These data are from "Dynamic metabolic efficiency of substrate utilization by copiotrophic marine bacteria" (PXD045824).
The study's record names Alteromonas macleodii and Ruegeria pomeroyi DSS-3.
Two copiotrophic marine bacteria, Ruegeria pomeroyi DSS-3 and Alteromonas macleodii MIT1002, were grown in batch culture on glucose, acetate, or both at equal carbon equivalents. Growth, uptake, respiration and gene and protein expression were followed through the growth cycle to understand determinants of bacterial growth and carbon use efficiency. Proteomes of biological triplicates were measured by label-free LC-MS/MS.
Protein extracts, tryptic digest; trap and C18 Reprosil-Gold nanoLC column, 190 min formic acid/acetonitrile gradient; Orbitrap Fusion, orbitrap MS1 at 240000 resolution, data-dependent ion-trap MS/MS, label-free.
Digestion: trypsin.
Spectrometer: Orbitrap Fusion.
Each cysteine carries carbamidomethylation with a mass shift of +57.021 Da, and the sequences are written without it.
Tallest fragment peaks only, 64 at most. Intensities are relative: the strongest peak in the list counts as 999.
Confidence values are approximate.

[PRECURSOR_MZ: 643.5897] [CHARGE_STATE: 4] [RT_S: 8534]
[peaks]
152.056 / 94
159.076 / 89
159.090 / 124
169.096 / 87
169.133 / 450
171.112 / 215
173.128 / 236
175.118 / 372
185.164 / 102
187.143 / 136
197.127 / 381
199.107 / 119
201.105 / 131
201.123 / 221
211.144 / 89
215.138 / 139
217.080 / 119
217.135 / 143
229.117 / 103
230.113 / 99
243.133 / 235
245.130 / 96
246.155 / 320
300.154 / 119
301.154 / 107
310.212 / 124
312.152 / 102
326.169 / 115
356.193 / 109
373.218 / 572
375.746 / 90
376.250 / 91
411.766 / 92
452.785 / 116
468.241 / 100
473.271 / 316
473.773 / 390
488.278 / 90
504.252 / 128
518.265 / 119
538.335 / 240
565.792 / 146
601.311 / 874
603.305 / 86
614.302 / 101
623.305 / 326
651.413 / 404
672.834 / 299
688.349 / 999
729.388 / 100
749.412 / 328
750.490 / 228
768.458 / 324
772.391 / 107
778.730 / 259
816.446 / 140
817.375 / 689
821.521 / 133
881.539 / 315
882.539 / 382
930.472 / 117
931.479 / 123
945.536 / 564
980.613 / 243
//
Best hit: AAAKPVIVATQMLESMIESPMPTR
Confidence: 90%
Next best: none close
Precursor mass error: +1.0 ppm | Matched intensity: 38% | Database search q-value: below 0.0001 | Source protein: Pyruvate kinase (pyk, Q5LMG3) | Residues: 266-289 | Observed mass: 2570.330 Da
Annotation: y1 175.118 | y5^2 301.154 | int(PVI) 310.212 | y3-NH3 356.193 | y3 373.218 | b8^2 375.746 | b10-H2O^2 452.785 | y4 504.252 | b6 538.335 | y5 601.311 | b7 651.413 | y6 688.349 | b8 750.490 | y7 817.375 | b9 821.521 | y8 930.472 | y8+i 931.479
Looks chimeric with: KLAGLIGDLVPVEAAFALK/3 at m/z 642.39, with y7 749.412 | b8 768.458 | b9 881.539 | y9 945.536 | b10 980.613